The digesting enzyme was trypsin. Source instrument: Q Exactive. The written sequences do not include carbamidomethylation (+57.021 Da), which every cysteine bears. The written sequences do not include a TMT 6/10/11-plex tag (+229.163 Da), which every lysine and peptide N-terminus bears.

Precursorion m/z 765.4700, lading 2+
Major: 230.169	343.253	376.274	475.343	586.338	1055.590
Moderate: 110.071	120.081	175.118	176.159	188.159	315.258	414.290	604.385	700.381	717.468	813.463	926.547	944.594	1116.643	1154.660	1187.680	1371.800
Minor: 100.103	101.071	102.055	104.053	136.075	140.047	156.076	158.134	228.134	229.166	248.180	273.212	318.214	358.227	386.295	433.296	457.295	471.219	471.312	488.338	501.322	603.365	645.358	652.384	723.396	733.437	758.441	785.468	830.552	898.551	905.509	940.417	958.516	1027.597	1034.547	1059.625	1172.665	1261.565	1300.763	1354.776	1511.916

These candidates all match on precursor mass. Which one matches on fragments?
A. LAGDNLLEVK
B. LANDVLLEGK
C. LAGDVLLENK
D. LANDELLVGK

A; LAGDNLLEVK.

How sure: 99%
Fragment matches: 376.274: y1 | 475.343: y2 | 604.385: y3 | 717.468: y4 | 830.552: y5 | 944.594: y6 | 1059.625: y7 | 1116.643: y8 | 1187.680: y9 | 343.253: b1 | 414.290: b2 | 471.312: b3 | 586.338: b4 | 700.381: b5 | 813.463: b6 | 926.547: b7 | 1055.590: b8 | 1154.660: b9 | 315.258: a1 | 386.295: a2 | 785.468: a6 | 898.551: a7 | 1027.597: a8 | 228.134: int. NL | 102.055: Imm-E | 230.169: intact tag